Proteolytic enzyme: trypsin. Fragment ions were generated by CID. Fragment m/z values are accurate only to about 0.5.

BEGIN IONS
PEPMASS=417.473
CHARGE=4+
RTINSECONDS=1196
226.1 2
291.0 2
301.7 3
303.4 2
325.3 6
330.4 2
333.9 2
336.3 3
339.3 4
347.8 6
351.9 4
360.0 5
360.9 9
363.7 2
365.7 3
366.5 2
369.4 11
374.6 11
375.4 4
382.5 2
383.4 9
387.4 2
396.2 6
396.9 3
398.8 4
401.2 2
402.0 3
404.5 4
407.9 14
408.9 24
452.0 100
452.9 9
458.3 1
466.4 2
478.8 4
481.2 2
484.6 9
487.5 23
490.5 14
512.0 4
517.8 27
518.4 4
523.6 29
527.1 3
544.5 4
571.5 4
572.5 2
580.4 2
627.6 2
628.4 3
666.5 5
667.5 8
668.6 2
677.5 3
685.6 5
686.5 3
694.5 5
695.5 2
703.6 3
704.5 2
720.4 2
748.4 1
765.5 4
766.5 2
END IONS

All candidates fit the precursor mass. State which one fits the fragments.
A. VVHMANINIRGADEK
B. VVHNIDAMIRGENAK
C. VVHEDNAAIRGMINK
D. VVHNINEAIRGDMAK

The answer is C. b and y ions matched in the spectrum: 11 for A, 10 for B, 20 for C and 11 for D.

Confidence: 0.99
Fragment ions:
mz,ion
336.3,b3
369.4,b10(3+)
374.6,b7-H2O(2+) or y3
383.4,b7(2+)
452.0,y8(2+)
487.5,y9(2+)
490.5,y13(3+)
523.6,y14(3+)
694.5,b6
695.5,b6+i
765.5,b7
766.5,b7+i